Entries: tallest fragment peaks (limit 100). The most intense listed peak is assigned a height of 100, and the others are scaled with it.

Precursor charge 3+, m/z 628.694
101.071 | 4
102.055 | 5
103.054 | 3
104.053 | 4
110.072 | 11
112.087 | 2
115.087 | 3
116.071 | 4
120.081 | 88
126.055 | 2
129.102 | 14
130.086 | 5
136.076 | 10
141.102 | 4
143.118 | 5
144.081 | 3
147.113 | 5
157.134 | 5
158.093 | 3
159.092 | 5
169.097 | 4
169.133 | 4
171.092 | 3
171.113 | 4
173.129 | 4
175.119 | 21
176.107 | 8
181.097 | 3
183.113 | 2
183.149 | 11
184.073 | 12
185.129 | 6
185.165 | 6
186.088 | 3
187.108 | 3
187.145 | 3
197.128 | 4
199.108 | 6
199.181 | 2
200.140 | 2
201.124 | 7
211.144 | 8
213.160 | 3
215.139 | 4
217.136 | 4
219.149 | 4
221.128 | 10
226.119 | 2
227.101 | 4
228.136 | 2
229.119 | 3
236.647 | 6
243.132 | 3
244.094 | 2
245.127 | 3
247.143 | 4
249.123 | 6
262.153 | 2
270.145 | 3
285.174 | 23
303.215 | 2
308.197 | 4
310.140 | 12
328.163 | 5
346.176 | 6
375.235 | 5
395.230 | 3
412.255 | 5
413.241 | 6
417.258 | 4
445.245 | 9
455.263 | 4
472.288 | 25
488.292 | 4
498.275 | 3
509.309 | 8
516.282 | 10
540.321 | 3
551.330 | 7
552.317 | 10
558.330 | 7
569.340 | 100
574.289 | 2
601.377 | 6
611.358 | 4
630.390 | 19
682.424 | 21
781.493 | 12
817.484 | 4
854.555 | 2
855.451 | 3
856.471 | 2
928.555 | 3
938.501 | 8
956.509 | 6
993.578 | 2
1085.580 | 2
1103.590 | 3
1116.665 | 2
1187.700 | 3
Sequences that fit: {"APTFVLPETFVIPPLSR": "confident, 99%"}
Elemental formula: C91H142N20O23
Calculated mass: 1883.0557 Da
Share of listed intensity explained: 67%
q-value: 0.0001
From protein: Tim44-like domain-containing protein (NCU01983, V5INW8)
Residues: 81-97
Taxon: Neurospora crassa
Residues the ladder does not order: A1-P2, F4-V5, L6-T9
Ion assignments:
102.055	imm(E)
112.087	imm(R-NH3)
120.081	imm(F)
141.102	a(2)
158.093	y(1)-NH3
169.097	b(2)
171.113	PT-CO internal
173.129	LS-CO internal
175.119	y(1)
181.097	PT-H2O internal
183.113	LS-H2O internal
183.149	LP-CO internal
185.165	VL-CO internal
199.108	PT internal
201.124	LS internal
211.144	LP internal
213.160	VL internal
219.149	FV-CO internal
221.128	TF-CO internal
227.101	PE internal
228.136	y(4)-NH3++
236.647	y(4)++
245.127	y(2)-NH3
247.143	FV internal
249.123	TF internal
262.153	y(2)
270.145	b(3)
285.174	y(5)++
308.197	IPP internal
328.163	PTF-H2O internal
346.176	PTF internal
375.235	y(3)
395.230	PPLS internal
445.245	PTFV internal
455.263	y(4)-NH3
472.288	y(4)
498.275	b(5)-H2O
516.282	b(5)
551.330	y(5)-H2O
552.317	y(5)-NH3
558.330	PTFVL internal
569.340	y(5)
574.289	PETFV internal
611.358	b(6)-H2O
682.424	y(6)
781.493	y(7)
928.555	y(8)
938.501	b(9)-H2O
956.509	b(9)

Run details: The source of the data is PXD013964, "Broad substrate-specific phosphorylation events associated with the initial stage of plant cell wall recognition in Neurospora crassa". Organism(s): Neurospora crassa. Sample details: strain: FGSC 2489; genotype: wild type; medium: Vogel's salts, pre-grown on 2% sucrose; treatment: glucomannodextrins; dose: 2 mM; time: 2 minute. The digestion used trypsin. Mass spectrometer used: Q Exactive.